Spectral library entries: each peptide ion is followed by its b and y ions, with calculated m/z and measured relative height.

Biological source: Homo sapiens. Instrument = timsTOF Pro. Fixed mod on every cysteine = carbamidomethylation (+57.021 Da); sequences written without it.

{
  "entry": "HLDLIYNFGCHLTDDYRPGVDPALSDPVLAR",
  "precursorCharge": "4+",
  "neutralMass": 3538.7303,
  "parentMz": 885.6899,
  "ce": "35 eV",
  "peak_mz": [479.261, 537.274, 555.361, 577.314, 592.345, 670.388, 685.819, 742.361, 757.420, 863.468, 869.452, 907.912, 941.541, 1029.019, 1038.594, 1073.542, 1233.572],
  "i": [5679, 4912, 6152, 10000, 3196, 4971, 1893, 2190, 1065, 4082, 5029, 3965, 3728, 7632, 3372, 3137, 2603],
  "assignment": ["b4", "b9(2+)", "y5", "y11(2+)", "b5", "y6", "b11(2+)", "b12(2+)", "y7", "y16(2+)", "b7", "b15(2+)", "y9", "y19(2+)", "y10", "b9", "b10"]
}

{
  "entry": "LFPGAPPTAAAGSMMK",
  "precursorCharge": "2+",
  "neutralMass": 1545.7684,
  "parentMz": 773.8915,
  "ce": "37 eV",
  "peak_mz": [486.271, 496.226, 553.247, 583.324, 624.284, 695.321, 766.359, 867.406, 964.459, 1061.512, 1189.570, 1286.623],
  "i": [7705, 9019, 5327, 6724, 3362, 2377, 5327, 4509, 5820, 10000, 7461, 4426],
  "assignment": ["b5", "y4", "y5", "b6", "y6", "y7", "y8", "y9", "y10", "y11", "y13", "y14"]
}

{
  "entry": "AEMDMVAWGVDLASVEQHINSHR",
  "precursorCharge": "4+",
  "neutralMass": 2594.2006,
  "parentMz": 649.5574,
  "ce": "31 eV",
  "peak_mz": [399.210, 446.231, 447.154, 510.752, 513.253, 578.195, 603.802, 626.337, 639.321, 677.263, 695.863, 748.300, 753.376, 763.396, 802.911, 831.421, 891.454, 924.461, 934.380, 991.401, 1020.497, 1119.565, 1277.635],
  "i": [4121, 7817, 4546, 4243, 6182, 5518, 8486, 3999, 5635, 6304, 10000, 1758, 3696, 2849, 2849, 2849, 4243, 5757, 2910, 2485, 4304, 3333, 3030],
  "assignment": ["y3", "y7(2+)", "b4", "y8(2+)", "y4", "b5", "y10(2+)", "y5", "y11(2+)", "b6", "y12(2+)", "b7", "y13(2+)", "y6", "y14(2+)", "y15(2+)", "y7", "y16(2+)", "b8", "b9", "y8", "y9", "y11"]
}

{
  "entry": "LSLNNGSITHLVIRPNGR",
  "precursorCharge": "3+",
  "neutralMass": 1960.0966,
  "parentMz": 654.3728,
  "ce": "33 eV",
  "peak_mz": [406.248, 428.250, 443.236, 462.791, 519.272, 531.320, 542.293, 581.844, 638.386, 681.891, 681.902, 710.413, 712.421, 767.434, 808.468, 824.456, 880.998, 924.514],
  "i": [8940, 4233, 3545, 10000, 6138, 4285, 2117, 2328, 7671, 5239, 6982, 6562, 4126, 4602, 2117, 4602, 6509, 3967],
  "assignment": ["y7(2+)", "b4", "y4", "y8(2+)", "b10(2+)", "y9(2+)", "b5", "y10(2+)", "y11(2+)", "b13(2+)", "y12(2+)", "y13(2+)", "y6", "y14(2+)", "b15(2+)", "y15(2+)", "y16(2+)", "y17(2+)"]
}

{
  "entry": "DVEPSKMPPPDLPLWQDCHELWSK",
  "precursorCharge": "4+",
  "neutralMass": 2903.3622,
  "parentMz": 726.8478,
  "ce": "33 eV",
  "peak_mz": [420.224, 533.308, 653.821, 662.351, 787.365, 799.875, 851.929, 962.457, 1074.467, 1125.030],
  "i": [4636, 5273, 8726, 2091, 6909, 4272, 6089, 10000, 7002, 8545],
  "assignment": ["y3", "y4", "b12(2+)", "y5", "b7", "y12(2+)", "b15(2+)", "y15(2+)", "y8", "y18(2+)"]
}

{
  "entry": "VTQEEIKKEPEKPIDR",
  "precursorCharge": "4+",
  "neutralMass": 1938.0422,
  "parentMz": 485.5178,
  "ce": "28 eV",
  "peak_mz": [250.645, 403.230, 427.740, 492.261, 500.283, 620.356, 628.378, 700.351, 741.420, 757.420, 805.941, 854.473, 983.516, 1111.611],
  "i": [3745, 2351, 7329, 2710, 10000, 9121, 3826, 3069, 4822, 4143, 4143, 3945, 3984, 1992],
  "assignment": ["y4(2+)", "y3", "y7(2+)", "y8(2+)", "y4", "y10(2+)", "y5", "b6", "y12(2+)", "y6", "y13(2+)", "y7", "y8", "y9"]
}